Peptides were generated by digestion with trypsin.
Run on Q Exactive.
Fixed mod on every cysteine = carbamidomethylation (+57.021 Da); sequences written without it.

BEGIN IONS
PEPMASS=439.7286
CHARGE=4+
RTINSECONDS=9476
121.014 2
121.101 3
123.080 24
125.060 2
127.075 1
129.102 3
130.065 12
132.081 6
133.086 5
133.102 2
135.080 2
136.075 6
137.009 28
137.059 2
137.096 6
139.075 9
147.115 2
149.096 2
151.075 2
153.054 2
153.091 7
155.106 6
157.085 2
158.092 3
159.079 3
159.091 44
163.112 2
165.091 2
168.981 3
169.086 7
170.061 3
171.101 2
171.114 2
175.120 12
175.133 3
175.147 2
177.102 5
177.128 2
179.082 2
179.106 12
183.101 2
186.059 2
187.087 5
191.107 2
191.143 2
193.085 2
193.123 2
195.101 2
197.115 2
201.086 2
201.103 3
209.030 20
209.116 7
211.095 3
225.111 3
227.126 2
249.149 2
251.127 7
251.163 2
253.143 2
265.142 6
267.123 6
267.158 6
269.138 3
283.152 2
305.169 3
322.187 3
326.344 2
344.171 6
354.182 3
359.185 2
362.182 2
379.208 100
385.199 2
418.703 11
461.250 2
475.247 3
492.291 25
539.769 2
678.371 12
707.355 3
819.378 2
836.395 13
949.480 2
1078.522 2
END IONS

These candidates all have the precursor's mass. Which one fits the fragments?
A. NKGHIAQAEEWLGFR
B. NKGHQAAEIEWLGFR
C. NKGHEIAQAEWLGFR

Best fit: B
The b and y ion matches total 9 for A, 13 for B and 10 for C.

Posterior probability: 0.99
Identified fragments:
379.208: y3
159.091: imm W
492.291: y4
836.395: b8
678.371: y5
175.120: y1
418.703: b8(2+)
158.092: y1-17
475.247: b9(2+)
322.187: y2
707.355: b7
354.182: b7(2+)
819.378: b8-17
1078.522: b10
362.182: y3-17
949.480: b9
539.769: b10(2+)
201.086: AE internal
171.114: LG internal